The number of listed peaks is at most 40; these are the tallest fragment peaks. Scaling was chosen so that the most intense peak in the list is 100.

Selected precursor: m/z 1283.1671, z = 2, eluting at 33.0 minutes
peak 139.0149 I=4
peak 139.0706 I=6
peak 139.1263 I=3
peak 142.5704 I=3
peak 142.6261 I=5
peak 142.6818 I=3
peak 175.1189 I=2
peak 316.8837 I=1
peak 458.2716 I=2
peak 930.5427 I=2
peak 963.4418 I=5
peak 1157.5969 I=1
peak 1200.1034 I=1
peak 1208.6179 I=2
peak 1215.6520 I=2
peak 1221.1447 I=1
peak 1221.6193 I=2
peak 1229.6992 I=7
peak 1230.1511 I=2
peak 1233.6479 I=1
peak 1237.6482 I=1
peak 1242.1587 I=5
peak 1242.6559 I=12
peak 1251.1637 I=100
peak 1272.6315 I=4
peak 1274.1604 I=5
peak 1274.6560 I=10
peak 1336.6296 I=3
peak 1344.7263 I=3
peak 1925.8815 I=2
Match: KM[Oxidation]NLGVGAYRDDNGKPYVLPSVR
P(correct): 60%
Precursor neutral mass: 2564.320 Da
What each peak is: p-CH4SO^2 at 1251.1637, p-NH3^2 at 1274.6560, y11 at 1229.6992, p-H2O^2 at 1274.1604, b12-CH4SO at 1272.6315, y12 at 1344.7263, b12 at 1336.6296, y1 at 175.1189, y8 at 930.5427, y4 at 458.2716

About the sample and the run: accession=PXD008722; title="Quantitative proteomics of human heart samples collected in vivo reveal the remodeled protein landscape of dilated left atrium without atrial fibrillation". Organism of origin: Homo sapiens. Sample details: material: right atrium biopsy; clinical group: mitral valve regurgitation; fraction: 5. Protein cleavage by trypsin. MS/MS on Q Exactive, fragmentation by HCD.